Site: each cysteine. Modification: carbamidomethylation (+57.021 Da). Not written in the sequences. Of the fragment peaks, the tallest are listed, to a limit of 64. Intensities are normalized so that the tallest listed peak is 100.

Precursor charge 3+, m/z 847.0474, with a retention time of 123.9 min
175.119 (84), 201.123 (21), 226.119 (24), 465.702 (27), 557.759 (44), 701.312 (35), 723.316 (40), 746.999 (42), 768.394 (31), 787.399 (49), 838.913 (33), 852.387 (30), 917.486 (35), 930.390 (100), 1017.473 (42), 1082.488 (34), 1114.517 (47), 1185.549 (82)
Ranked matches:
- ETHGYVGADIAALCTEGAM(ox)QCIR (tentative)
Neutral mass: 2538.120 Da
Labelled peaks: 930.39 [b9], 175.12 [y1], 1185.55 [b12], 1114.52 [b11], 557.76 [b11^2+], 1017.47 [y9-CH4SO], 723.32 [y5], 465.70 [b9^2+]

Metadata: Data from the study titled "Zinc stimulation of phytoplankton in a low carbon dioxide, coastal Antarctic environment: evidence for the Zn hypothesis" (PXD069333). Recorded for this sample: organism: marine phytoplankton community (marine metagenome); material: seawater particulate biomass on GFF filter; setting: coastal Antarctic surface ocean, shipboard incubation. Protease: trypsin. Source instrument: Orbitrap Fusion.